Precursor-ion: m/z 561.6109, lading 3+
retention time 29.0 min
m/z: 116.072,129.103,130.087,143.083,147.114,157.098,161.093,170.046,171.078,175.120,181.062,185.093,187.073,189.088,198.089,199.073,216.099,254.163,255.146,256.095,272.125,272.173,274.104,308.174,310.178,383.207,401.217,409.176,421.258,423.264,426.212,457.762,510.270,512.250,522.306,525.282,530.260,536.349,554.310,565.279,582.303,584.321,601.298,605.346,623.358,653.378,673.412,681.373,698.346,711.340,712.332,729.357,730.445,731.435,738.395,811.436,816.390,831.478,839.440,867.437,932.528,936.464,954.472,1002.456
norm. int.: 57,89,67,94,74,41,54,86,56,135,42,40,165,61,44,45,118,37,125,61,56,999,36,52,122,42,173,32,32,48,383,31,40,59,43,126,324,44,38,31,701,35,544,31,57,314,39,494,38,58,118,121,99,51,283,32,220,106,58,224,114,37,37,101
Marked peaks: 175.120 y1 +R, 272.173 y2 +P, 401.217 y3 +E, 530.260 y4 +E, 601.298 y5 +A, 729.357 y6 +Q, 816.390 y7 +S, 1002.456 y9 +GE, 426.212 b4, 525.282 b5 +V, 582.303 b6 +G, 681.373 b7 +V, 738.395 b8 +G, 867.437 b9 +E, 954.472 b10 +S, 254.163 y2-H2O, 255.146 y2-NH3, 383.207 y3-H2O, 512.250 y4-H2O, 711.340 y6-H2O, 712.332 y6-NH3, 565.279 b6-NH3, 936.464 b10-H2O, 554.310 a6, 653.378 a7, 839.440 a9, 129.103 VG-CO internal, 157.098 VG internal, 187.073 GE internal, 198.089 SQ-H2O internal, 216.099 SQ internal, 256.095 GES-H2O internal, 272.125 DVG internal, 274.104 GES internal
Sequences that fit:
1. RGPDVGVGESQAEEPR - 0.99
Elemental formula: C68H111N23O27
Calculated mass: 1681.8020 Da
Precursor mass error: +5.3 ppm
Share of listed intensity explained: 79%
Bond coverage: 12 of 15
Protein match: Follistatin-related protein 4 (FSTL4, Q6MZW2)
Location: 30-45
Stretches of unproven order: R1-D4

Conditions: Taxon: Homo sapiens. Precursors were fragmented using HCD.